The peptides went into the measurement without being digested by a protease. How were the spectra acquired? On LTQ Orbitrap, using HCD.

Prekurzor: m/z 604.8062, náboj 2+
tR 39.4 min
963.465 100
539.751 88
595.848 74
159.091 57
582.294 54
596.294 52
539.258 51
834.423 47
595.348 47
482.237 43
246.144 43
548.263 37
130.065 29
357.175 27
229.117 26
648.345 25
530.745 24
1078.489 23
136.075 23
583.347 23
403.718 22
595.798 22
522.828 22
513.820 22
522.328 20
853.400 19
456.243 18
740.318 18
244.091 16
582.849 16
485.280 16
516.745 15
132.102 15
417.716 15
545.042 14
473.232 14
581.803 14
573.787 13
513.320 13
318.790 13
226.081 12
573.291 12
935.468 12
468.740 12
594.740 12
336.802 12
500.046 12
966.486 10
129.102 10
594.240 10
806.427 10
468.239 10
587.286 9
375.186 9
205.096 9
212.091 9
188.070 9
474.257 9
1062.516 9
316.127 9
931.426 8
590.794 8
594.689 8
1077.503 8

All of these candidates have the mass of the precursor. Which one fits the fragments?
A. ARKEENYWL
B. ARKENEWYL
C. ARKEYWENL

ARKEYWENL, listed as C. b and y ions matched to peaks: 4 for A, 4 for B and 11 for C.

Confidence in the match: 99%
Ion assignments:
y1 132.102
immonium Y 136.075
immonium W 159.091
internal EN-H2O 226.081
y2-NH3 229.117
internal EN 244.091
y2 246.144
internal WE 316.127
y3-H2O 357.175
y3 375.186
b6^2 417.716
b7-H2O^2 473.232
b7^2 482.237
b4 485.280
b8-NH3^2 530.745
b8^2 539.258
parent-H2O^2 595.798
parent-NH3^2 596.294
b5 648.345
a6 806.427
b6 834.423
a7 935.468
b7 963.465
b8 1077.503